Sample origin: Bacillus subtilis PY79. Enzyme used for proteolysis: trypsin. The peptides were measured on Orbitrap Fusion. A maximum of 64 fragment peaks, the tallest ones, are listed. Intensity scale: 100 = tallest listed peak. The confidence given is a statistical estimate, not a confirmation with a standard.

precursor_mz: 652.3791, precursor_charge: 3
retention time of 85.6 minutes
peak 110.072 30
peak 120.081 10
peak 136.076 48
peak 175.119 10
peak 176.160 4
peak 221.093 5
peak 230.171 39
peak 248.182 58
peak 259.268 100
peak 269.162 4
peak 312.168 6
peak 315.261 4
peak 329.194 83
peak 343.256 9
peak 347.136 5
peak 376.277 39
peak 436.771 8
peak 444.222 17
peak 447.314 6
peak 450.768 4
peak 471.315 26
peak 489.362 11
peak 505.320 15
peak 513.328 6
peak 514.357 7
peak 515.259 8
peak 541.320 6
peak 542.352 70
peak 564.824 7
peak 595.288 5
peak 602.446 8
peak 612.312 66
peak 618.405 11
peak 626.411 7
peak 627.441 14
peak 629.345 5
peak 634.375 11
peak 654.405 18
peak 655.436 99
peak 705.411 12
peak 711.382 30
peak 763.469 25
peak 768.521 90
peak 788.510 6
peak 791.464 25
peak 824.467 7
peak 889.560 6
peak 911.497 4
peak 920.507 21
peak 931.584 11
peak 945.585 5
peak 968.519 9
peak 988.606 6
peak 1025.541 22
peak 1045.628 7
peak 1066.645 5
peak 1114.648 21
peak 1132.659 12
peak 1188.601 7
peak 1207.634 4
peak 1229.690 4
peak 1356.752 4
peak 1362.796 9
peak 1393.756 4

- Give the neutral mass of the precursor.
  The m/z less the proton mass (1.00728), all multiplied by 3, is 1954.115 Da.

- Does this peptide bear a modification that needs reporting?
  Yes. What should be reported: a TMT 6/10/11-plex tag on the N-terminus.

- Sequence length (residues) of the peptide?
  17 residues.

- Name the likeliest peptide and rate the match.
  (tmt)-LQAILYGGSIVPANGPR - 99%

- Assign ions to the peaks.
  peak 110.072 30 unknown
peak 120.081 10 unknown
peak 136.076 48 imm Y
peak 175.119 10 y1
peak 176.160 4 unknown
peak 221.093 5 internal-YG
peak 230.171 39 whole tag
peak 248.182 58 unknown
peak 259.268 100 unknown
peak 269.162 4 unknown
peak 312.168 6 y3-NH3
peak 315.261 4 a1
peak 329.194 83 y3
peak 343.256 9 b1
peak 347.136 5 unknown
peak 376.277 39 unknown
peak 436.771 8 unknown
peak 444.222 17 unknown
peak 447.314 6 unknown
peak 450.768 4 unknown
peak 471.315 26 b2
peak 489.362 11 unknown
peak 505.320 15 unknown
peak 513.328 6 unknown
peak 514.357 7 a3
peak 515.259 8 unknown
peak 541.320 6 unknown
peak 542.352 70 b3
peak 564.824 7 unknown
peak 595.288 5 unknown
peak 602.446 8 unknown
peak 612.312 66 unknown
peak 618.405 11 unknown
peak 626.411 7 unknown
peak 627.441 14 a4
peak 629.345 5 unknown
peak 634.375 11 unknown
peak 654.405 18 unknown
peak 655.436 99 b4
peak 705.411 12 unknown
peak 711.382 30 unknown
peak 763.469 25 unknown
peak 768.521 90 b5
peak 788.510 6 unknown
peak 791.464 25 unknown
peak 824.467 7 unknown
peak 889.560 6 unknown
peak 911.497 4 unknown
peak 920.507 21 unknown
peak 931.584 11 b6
peak 945.585 5 unknown
peak 968.519 9 unknown
peak 988.606 6 b7
peak 1025.541 22 unknown
peak 1045.628 7 b8
peak 1066.645 5 unknown
peak 1114.648 21 b9-H2O
peak 1132.659 12 b9
peak 1188.601 7 unknown
peak 1207.634 4 unknown
peak 1229.690 4 unknown
peak 1356.752 4 unknown
peak 1362.796 9 unknown
peak 1393.756 4 unknown

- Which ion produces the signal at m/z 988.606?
  m/z 988.606, ion b7, the first 7 residues (LQAILYG), charge 1+.

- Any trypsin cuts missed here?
  None.

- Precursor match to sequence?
  The calculated m/z is 652.3807, so the error is -2.5 ppm.